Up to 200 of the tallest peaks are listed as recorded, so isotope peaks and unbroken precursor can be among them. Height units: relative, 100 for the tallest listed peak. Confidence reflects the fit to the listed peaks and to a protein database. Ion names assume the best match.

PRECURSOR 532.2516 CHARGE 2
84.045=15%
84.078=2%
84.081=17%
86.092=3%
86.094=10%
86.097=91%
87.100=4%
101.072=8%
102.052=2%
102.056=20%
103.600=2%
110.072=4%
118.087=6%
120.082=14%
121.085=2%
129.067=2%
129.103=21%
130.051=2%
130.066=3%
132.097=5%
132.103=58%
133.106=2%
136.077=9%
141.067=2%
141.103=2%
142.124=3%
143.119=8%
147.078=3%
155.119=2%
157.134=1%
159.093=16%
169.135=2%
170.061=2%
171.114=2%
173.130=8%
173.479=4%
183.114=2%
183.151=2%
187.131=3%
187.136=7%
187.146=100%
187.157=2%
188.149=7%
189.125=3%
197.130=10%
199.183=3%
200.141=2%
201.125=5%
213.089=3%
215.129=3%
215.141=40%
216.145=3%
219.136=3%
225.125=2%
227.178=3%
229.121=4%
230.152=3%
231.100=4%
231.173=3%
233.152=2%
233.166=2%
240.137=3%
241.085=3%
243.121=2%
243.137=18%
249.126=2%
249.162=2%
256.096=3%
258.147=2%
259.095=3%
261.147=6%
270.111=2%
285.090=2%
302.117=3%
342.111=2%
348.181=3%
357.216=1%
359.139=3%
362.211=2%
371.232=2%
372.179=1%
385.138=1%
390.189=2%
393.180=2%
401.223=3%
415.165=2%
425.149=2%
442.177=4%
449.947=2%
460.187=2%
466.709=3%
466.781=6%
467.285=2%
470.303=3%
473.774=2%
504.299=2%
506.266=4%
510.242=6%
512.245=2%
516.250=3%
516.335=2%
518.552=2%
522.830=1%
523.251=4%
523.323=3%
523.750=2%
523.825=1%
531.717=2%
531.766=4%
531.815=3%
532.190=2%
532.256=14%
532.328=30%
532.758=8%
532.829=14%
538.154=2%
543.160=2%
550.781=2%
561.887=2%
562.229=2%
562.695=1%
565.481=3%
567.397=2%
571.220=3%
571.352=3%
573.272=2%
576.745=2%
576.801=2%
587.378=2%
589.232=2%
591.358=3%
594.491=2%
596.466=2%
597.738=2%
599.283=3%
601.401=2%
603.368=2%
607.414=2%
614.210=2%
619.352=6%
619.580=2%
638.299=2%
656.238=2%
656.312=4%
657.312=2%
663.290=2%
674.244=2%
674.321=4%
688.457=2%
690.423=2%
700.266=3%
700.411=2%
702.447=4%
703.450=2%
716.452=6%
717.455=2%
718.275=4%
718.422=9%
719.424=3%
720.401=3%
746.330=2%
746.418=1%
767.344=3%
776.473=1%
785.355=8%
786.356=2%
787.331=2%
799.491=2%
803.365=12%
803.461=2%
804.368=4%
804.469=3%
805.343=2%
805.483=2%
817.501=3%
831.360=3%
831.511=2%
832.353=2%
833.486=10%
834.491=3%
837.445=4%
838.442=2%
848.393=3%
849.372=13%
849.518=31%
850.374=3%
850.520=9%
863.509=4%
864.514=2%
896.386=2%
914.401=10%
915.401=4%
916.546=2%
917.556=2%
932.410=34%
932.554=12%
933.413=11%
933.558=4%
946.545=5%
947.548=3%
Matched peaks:
ion	m/z
y1 +I	132.103
y2 +E	261.147
y3 +E	390.189
y6 +DGT	663.290
y7 +W	849.372
b2 +TI	215.141
b3 +W	401.223
b4 +D	516.250
b5 +G	573.272
b6 +T	674.321
b7 +E	803.365
b8 +E	932.410
y2-18	243.137
y3-18	372.179
y7-18	831.360
b2-18	197.130
b6-18	656.312
b7-18	785.355
b8-18	914.401
a2	187.146
precursor-18(2+)	523.251
precursor(2+)	532.256
int(TE-18)	213.089
int(TE)	231.100
int(EE-18)	241.085
int(EE)	259.095
int(WD)	302.117
int(WDG)	359.139
int(WDGT)	460.187
immonium E-18	84.045
immonium L/I	86.097
immonium E	102.056
immonium W	159.093
immonium L/I iso1	87.100
y1 iso1	133.106
a2 iso1	188.149
b2 iso1	216.145
precursor-18(2+) iso1	523.750
precursor(2+) iso1	532.758
b6-18 iso1	657.312
b7-18 iso1	786.356
b7 iso1	804.368
y7 iso1	850.374
b8-18 iso1	915.401
b8 iso1	933.413
Best candidate: TIWDGTEEI (high)
Mass error: +1.6 ppm | Cleavages seen: 7 of 8 | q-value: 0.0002 | Neutral mass: 1062.489 Da | Order taken from the database: T1-I2

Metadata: Organism: Homo sapiens. HLA-I complexes from SK-N-MC/HLA-A*02:01 cells were immunoprecipitated (bb7.2 then w6/32) and acid-eluted. Peptides were fractionated on monolithic C18 RP-HPLC into pools, then analysed label-free on an Orbitrap Fusion. Recorded for this sample: run type: fraction series; strain: SK-N-MC expressing HLA-A*02:01; material: cells; health: Ewing sarcoma; treatment: interferon gamma; dose: 100 IU/mL; time: 24 h; extract: HLA class I peptides (bb7.2 immunoprecipitation); fraction: 1. Protease digestion: not performed. MS2 spectra: HCD, acquired on Orbitrap Fusion.